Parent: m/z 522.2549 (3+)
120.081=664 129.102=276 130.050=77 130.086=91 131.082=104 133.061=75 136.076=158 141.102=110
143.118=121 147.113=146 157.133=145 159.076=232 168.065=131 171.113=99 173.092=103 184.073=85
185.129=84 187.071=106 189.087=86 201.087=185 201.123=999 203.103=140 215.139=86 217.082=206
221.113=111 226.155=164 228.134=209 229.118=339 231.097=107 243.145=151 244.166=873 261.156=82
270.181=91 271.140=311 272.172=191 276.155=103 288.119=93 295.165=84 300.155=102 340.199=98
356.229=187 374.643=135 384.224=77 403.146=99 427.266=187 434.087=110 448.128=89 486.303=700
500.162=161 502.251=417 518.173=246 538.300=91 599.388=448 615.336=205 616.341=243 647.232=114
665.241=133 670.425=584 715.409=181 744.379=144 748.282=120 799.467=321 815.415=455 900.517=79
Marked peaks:
y1: 147.113
y2: 244.166
y3: 486.303
y4: 599.388
y5: 670.425
y6: 799.467
y7: 900.517
b2: 159.076
b3: 288.119
b4: 403.146
b5: 518.173
b6: 665.241
y1-H2O: 129.102
y1-NH3: 130.086
y2-H2O: 226.155
b5-H2O: 500.162
b6-H2O: 647.232
b7-H2O: 748.282
a2: 131.082
internal-AIK(+114.04): 427.266
immonium F: 120.081
Call: TGEDDFTEAIK(+114.04)PK
Estimated probability: 99%
Mods: a diglycine remnant of ubiquitin on K11
Theoretical neutral mass: 1563.7417 Da
Mass error: +0.8 ppm
Backbone bonds with an ion: 11 of 12
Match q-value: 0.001
Species: Caenorhabditis elegans
Specificity: one end was not made by the enzyme

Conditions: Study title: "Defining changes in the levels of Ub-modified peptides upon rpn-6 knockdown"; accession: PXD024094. Species of origin: Caenorhabditis elegans. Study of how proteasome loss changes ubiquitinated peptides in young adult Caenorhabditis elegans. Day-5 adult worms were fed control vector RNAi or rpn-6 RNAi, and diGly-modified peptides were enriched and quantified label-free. enzyme=trypsin. Fragmentation was carried out by HCD, with Q Exactive HF as the instrument.